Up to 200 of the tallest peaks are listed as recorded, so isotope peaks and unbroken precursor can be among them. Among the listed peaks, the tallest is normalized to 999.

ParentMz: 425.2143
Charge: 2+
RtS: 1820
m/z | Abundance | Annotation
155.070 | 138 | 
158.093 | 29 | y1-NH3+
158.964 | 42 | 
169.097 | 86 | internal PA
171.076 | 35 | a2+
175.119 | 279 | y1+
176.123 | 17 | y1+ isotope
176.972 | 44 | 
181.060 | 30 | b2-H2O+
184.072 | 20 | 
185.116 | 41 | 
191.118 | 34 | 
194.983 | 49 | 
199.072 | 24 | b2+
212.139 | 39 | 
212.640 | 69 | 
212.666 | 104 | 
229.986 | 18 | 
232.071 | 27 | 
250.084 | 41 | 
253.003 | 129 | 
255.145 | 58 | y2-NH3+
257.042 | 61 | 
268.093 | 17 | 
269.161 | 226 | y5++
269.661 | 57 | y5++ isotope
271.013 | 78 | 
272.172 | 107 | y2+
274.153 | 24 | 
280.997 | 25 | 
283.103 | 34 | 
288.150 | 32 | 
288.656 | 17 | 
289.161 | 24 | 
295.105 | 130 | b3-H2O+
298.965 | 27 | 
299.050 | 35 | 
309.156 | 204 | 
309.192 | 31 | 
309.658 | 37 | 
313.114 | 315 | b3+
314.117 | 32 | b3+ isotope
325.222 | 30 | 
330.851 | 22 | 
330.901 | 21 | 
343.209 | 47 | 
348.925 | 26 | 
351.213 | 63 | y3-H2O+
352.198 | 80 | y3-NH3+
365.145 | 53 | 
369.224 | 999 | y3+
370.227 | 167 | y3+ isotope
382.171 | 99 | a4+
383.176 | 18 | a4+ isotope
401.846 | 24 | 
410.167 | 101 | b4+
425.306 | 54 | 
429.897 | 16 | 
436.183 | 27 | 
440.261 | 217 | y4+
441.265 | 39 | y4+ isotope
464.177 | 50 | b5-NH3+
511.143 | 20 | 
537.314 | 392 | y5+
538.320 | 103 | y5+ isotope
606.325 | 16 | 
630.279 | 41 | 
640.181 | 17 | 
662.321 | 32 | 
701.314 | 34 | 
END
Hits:
  [-17.0265]-QSNPAPPR (very high, 99%)
Mods: cyclisation to pyroglutamate on the N-terminus
Formula: C36H56N12O12
Bonds covered: 6 of 7
Protein match: Protoporphyrinogen oxidase (Ppx1, Q9T0P9)
Residues: 280-287
Taxon: Chlamydomonas reinhardtii
Precursor neutral mass: 848.414 Da
Order not shown by the fragments: Q1-S2

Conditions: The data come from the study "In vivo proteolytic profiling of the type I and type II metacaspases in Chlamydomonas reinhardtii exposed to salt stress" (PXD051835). The analysed material came from Chlamydomonas reinhardtii. The sample: material: cells; extract: N-terminal peptides enriched by strong cation exchange; mix: wild type (light label) and metacaspase mutant (heavy label). The digestion used trypsin. MS/MS on Q Exactive HF, fragmentation by HCD.